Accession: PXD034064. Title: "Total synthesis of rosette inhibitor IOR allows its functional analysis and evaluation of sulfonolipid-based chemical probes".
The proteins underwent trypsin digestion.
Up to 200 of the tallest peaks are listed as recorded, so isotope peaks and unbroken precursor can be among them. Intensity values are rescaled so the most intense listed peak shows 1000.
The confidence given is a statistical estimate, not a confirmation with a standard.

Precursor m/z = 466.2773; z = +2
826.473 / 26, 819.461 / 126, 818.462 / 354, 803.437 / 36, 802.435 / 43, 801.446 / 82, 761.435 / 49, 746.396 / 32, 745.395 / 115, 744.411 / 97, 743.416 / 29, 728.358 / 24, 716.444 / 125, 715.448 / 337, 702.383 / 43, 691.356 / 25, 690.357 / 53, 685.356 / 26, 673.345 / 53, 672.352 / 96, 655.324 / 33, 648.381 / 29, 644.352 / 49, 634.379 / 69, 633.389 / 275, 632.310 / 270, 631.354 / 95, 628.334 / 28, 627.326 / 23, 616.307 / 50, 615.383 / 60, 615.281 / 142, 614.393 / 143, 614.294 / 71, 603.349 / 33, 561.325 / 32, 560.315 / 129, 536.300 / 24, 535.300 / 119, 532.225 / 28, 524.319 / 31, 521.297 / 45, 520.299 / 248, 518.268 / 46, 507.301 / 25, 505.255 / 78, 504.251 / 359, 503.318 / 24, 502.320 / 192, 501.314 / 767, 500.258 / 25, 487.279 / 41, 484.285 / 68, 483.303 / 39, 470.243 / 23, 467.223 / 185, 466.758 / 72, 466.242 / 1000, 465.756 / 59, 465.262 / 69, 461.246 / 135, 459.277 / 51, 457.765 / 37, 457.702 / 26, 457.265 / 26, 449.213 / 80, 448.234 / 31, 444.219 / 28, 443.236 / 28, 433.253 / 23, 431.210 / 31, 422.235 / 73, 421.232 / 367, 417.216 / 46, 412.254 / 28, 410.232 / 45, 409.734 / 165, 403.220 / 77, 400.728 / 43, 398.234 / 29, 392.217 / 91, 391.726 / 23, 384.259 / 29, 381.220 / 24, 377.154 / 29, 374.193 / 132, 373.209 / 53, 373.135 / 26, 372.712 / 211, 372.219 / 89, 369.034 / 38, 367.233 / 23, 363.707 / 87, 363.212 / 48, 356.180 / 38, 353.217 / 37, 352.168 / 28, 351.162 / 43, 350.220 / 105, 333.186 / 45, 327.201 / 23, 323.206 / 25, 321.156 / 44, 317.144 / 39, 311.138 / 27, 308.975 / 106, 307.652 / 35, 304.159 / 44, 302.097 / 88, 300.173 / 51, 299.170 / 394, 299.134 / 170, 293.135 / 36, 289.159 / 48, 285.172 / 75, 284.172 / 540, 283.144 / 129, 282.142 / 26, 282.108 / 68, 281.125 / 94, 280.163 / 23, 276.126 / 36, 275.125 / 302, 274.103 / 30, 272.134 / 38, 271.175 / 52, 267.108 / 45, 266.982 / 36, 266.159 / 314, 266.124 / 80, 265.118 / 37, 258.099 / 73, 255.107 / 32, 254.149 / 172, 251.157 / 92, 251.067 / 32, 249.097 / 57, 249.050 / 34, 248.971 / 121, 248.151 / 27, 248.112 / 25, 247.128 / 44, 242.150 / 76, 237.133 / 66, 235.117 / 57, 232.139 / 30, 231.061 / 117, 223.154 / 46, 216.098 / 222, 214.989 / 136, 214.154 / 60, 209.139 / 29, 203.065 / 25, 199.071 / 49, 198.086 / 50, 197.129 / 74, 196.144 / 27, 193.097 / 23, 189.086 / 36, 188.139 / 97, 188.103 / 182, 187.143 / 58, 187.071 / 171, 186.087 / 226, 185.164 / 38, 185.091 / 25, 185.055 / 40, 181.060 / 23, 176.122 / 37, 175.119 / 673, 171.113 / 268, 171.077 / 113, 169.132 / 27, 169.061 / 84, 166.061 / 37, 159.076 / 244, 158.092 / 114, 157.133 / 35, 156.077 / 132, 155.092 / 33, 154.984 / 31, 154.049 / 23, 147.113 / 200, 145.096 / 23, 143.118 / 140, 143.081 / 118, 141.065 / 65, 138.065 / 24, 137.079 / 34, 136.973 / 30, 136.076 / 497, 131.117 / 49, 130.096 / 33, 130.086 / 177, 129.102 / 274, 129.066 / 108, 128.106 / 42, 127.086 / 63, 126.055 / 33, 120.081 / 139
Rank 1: LGQLVHHK
Certainty: very strong
PTMs: none | Formula: C42H70N14O10 | Error: +0.1 ppm | Bonds covered: 7 of 7 | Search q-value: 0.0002 | Source protein: 60S ribosomal protein L7a (PTSG_08109, F2UI08) | Protein positions: 202-209 | Residues the ladder does not order: none
Peaks accounted for: 284.172 y2, 299.170 b3, 421.232 y3, 818.462 y7, 266.159 y2-H2O, 633.389 y5, 129.102 y1-H2O, 171.113 b2, 520.299 y4, 372.712 y6-NH3²⁺, 147.113 y1, 130.086 y1-NH3, 409.734 y7²⁺, 143.118 a2, 374.193 int. VHH, 819.461 y7+i, 350.220 int. LVH, 744.411 y6-NH3, 631.354 b6-NH3, 403.220 y3-H2O, 422.235 y3+i, 271.175 a3, 300.173 b3+i, 761.435 y6, 410.232 y7²⁺+i, 487.279 int. LVHH, 457.765 prec-NH3²⁺, 384.259 a4, 648.381 b6, 412.254 b4, 282.142 b3-NH3, 381.220 y6²⁺
Further peaks fit a co-eluting peptide: DDAAVQASR/2 at m/z 466.72, with 175.119 y1, 231.061 b2, 302.097 b3, 333.186 y3, 373.135 b4, 461.246 y4, 560.315 y5